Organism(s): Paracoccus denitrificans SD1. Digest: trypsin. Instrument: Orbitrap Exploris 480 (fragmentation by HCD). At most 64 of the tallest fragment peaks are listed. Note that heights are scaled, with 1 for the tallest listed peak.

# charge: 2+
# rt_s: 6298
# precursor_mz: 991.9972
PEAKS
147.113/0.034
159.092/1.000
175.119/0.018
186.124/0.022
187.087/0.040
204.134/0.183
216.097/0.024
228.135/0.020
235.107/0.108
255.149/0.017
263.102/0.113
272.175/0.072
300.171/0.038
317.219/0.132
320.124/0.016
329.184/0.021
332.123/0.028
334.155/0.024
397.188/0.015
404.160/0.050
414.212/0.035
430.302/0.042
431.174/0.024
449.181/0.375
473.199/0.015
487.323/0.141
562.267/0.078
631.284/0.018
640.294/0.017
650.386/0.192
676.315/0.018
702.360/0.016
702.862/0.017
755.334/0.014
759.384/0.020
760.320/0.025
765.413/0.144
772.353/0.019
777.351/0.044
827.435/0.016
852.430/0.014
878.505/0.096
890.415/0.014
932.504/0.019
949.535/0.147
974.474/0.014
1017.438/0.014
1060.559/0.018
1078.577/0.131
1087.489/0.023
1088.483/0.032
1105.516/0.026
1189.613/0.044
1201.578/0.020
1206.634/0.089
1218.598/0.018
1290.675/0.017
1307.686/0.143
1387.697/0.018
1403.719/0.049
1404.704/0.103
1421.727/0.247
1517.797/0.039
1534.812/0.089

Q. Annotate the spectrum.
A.
  147.113 y1 +K
  204.134 y2 +G
  317.219 y3 +L
  430.302 y4 +L
  487.323 y5 +G
  650.386 y6 +Y
  765.413 y7 +D
  878.505 y8 +L
  949.535 y9 +A
  1078.577 y10 +E
  1206.634 y11 +Q
  1307.686 y12 +T
  1421.727 y13 +N
  1534.812 y14 +L
  263.102 b2 +DF
  449.181 b3 +W
  562.267 b4 +L
  676.315 b5 +N
  777.351 b6 +T
  186.124 y2-H2O
  932.504 y9-NH3
  1060.559 y10-H2O
  1189.613 y11-NH3
  1403.719 y13-H2O
  1404.704 y13-NH3
  702.360 y13-H2O^2+
  1517.797 y14-NH3
  852.430 y15-NH3^2+
  431.174 b3-H2O
  1017.438 b8-NH3
  1087.489 b9-H2O
  235.107 a2
  216.097 internal NT
  228.135 internal LN
  272.175 internal WL-CO
  300.171 internal WL
  329.184 internal LNT
  334.155 internal FW
  414.212 internal WLN
  473.199 internal NTQE
  159.092 imm(W)
  702.862 y13-H2O^2+ isotope

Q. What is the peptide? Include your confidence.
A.
* DFWLNTQEALDYGLLGK: secure, 99%

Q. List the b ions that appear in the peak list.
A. b2, b3, b4, b5 and b6.

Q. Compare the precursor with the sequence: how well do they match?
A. The theoretical value, m/z 991.9965, yields a relative error of +0.7 ppm.

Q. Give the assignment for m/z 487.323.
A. Ion: y5. m/z: 487.323. Corresponds to the last 5 residues (GLLGK), charge 1+.

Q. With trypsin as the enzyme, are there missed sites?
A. None were missed.